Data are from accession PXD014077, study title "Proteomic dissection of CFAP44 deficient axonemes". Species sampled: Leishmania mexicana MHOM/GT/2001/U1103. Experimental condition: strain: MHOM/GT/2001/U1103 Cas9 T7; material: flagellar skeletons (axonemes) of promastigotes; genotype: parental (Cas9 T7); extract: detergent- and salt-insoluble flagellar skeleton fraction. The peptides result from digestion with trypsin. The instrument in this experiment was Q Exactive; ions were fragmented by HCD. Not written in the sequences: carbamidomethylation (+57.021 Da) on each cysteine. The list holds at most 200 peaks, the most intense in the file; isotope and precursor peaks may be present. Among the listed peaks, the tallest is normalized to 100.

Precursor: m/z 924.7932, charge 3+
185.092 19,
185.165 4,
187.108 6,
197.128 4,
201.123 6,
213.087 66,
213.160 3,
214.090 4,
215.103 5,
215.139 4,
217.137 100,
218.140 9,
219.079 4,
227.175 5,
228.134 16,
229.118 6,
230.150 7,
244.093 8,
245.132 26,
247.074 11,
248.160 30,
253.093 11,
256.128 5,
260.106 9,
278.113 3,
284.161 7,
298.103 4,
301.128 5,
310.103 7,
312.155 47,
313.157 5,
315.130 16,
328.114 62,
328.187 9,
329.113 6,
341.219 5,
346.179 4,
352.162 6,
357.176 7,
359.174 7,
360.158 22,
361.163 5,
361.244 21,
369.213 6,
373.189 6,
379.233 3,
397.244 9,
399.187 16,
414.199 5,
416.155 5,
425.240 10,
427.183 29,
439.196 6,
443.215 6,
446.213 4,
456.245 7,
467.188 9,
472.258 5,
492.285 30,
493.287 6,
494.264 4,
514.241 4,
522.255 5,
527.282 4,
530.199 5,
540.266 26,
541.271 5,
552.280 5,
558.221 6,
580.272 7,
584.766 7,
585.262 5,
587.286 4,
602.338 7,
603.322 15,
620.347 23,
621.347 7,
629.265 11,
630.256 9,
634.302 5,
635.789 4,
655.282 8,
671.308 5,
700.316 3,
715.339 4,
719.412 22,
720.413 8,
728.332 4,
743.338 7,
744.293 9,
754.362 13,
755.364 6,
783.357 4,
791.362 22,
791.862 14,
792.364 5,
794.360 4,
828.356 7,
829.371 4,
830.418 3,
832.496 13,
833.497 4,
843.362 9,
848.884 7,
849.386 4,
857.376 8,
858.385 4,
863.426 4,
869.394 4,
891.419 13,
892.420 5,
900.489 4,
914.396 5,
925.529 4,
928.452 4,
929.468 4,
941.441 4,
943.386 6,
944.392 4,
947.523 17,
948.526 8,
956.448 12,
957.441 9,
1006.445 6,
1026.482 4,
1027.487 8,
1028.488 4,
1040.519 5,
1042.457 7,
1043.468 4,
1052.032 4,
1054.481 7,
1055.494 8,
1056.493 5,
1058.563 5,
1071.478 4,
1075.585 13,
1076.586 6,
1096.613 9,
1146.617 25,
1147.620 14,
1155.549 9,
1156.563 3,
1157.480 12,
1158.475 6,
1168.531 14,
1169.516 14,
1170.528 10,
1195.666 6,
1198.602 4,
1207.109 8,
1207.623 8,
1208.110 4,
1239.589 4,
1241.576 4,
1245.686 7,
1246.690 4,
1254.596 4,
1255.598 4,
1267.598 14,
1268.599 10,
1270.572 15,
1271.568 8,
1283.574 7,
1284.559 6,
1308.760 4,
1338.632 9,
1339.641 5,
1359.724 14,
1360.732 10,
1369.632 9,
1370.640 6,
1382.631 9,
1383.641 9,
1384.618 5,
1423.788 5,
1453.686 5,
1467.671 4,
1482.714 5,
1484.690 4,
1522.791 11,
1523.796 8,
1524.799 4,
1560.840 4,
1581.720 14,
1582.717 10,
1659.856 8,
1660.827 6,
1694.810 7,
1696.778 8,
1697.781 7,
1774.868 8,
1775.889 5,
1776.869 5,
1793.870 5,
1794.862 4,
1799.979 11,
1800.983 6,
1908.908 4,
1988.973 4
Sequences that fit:
1. IMDPDVIDVDHYNVAQDIVQMLTK, confident, 99%
Molecular formula: C121H194N30O40S2 | Precursor error: +2.4 ppm | Matched intensity: 47% | Backbone bonds with an ion: 18 of 23 | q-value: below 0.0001 | From protein: ATP synthase subunit beta (LMXM_25_1170, E9AXJ6) | Taxon: Leishmania mexicana | Order taken from the database: I1-M2, P4-V6, D8-V9, T23-K24
Annotated peaks: {"217.137": "a2", "328.114": "internal DPD", "312.155": "internal PDV", "492.285": "y4", "248.160": "y2", "427.183": "internal DPDV", "540.266": "internal PDVID", "245.132": "b2", "1146.617": "y10", "620.347": "y5", "360.158": "b3", "719.412": "y6", "361.244": "y3", "947.523": "y8", "315.130": "internal AQD", "603.322": "y5-NH3", "1147.620": "y10 M+1", "1359.724": "y12", "832.496": "y7", "1075.585": "y9", "1522.791": "y13", "1360.732": "y12 M+1", "425.240": "internal PDVI", "467.188": "internal DVDH", "218.140": "a2 M+1", "328.187": "internal DVI", "1523.796": "y13 M+1", "1659.856": "y14", "1027.487": "b18^2", "948.526": "y8 M+1", "1207.109": "y21^2", "720.413": "y6 M+1", "1774.868": "y15", "230.150": "y2-H2O", "602.338": "y5-H2O", "1245.686": "y11", "456.245": "internal QDIV", "357.176": "internal QDI", "359.174": "internal VQM", "621.347": "y5 M+1", "373.189": "internal QML", "1076.586": "y9 M+1", "352.162": "internal VDH", "439.196": "b4-H2O", "443.215": "internal DVID", "493.287": "y4 M+1", "313.157": "internal PDV M+1", "341.219": "internal IVQ", "414.199": "internal VAQD", "1058.563": "y9-NH3", "416.155": "internal DHY", "671.308": "b6", "530.199": "internal DHYN", "541.271": "internal PDVID M+1", "472.258": "internal IVQM", "361.163": "b3 M+1", "833.497": "y7 M+1", "346.179": "internal MLT", "1988.973": "y17", "1524.799": "y13 M+2", "1254.596": "b22-NH3^2", "514.241": "internal HYNV", "1246.690": "y11 M+1", "1198.602": "y21-NH3^2"}